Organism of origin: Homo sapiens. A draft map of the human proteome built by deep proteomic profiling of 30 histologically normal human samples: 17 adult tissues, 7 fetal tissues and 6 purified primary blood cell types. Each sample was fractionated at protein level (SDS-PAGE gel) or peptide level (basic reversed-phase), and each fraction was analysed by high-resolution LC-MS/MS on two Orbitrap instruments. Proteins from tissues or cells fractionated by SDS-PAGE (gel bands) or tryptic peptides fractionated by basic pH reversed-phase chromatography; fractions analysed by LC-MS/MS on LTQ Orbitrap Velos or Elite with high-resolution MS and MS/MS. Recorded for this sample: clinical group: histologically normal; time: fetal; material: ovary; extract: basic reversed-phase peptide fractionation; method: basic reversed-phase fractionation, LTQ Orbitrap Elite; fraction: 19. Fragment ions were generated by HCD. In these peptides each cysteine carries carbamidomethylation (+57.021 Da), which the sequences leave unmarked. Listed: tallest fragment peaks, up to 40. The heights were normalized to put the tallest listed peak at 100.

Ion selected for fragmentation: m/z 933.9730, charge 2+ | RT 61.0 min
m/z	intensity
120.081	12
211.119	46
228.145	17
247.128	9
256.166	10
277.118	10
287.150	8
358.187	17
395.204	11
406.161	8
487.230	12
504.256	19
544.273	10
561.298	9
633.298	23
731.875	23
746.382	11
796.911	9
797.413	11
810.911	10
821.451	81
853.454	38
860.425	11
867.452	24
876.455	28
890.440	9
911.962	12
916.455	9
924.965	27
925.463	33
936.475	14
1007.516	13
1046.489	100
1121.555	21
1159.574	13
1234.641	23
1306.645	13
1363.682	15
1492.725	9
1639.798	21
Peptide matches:
#1 ARFEELNADLFRGTLD | 0.99
Mass error: +2.3 ppm; Share of listed intensity explained: 82%; Source protein: Heat shock cognate 71 kDa protein (HSPA8, P11142); Protein positions: 300-315; Precursor neutral mass: 1865.931 Da; Residues the ladder does not order: A1-R2, G13-T14
Explained peaks:
Imm-F: 120.08
b2-NH3: 211.12
b2: 228.15
y2: 247.13
int(FE): 277.12
b3-NH3: 358.19
int(FEE): 406.16
b4-NH3: 487.23
b4: 504.26
y5-NH3: 544.27
y5: 561.30
b5: 633.30
b12^2: 731.88
b6: 746.38
b14^2: 810.91
y7: 821.45
b7: 860.43
b15^2: 867.45
parent-H2O^2: 924.97
parent-NH3^2: 925.46
y8: 936.48
y9: 1007.52
b9: 1046.49
y10: 1121.56
b10: 1159.57
y11: 1234.64
b11: 1306.65
y12: 1363.68
y13: 1492.73
y14: 1639.80